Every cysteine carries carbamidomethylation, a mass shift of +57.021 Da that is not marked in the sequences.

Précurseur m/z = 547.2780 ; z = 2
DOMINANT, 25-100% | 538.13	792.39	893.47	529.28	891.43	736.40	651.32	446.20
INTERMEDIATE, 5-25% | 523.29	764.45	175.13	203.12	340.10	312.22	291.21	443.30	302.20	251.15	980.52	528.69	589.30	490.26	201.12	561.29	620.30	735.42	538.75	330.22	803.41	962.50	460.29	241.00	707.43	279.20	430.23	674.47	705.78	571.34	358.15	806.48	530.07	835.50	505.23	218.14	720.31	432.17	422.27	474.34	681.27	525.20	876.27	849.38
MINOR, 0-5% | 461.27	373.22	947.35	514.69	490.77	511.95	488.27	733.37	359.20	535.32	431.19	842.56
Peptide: LSELQTMSGK
ID confidence: near certain, 99%
Modified residues: none
Theoretical neutral mass: 1092.5485 Da
Error: -6.5 ppm
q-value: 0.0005
Source protein: t-SNARE coiled-coil homology domain-containing protein (AB1Y20_010987, A0AB34IN70)
Location: 80-89
Fragment ions:
ion	m/z
b2	201.12
y3	291.21
a3	302.20
b3-H2O	312.22
b3	330.22
y4	422.27
b4	443.30
y9²⁺	490.77
y5-H2O	505.23
y5	523.29
p-H2O²⁺	538.13
b5	571.34
y6	651.32
y7	764.45
b7	803.41
y8	893.47
b9	947.35
y9-H2O	962.50
y9	980.52

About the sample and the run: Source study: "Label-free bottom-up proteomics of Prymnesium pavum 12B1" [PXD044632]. The biological source of the sample is Prymnesium parvum. Conditions of this sample: strain: 12B1; material: lyophilized cell pellet; extract: tryptic peptides (urea/SDS lysate). Proteins were subjected to digestion with trypsin. Instrument: Orbitrap Fusion, CID. Fragment masses are of low resolution, good to about 0.5 m/z.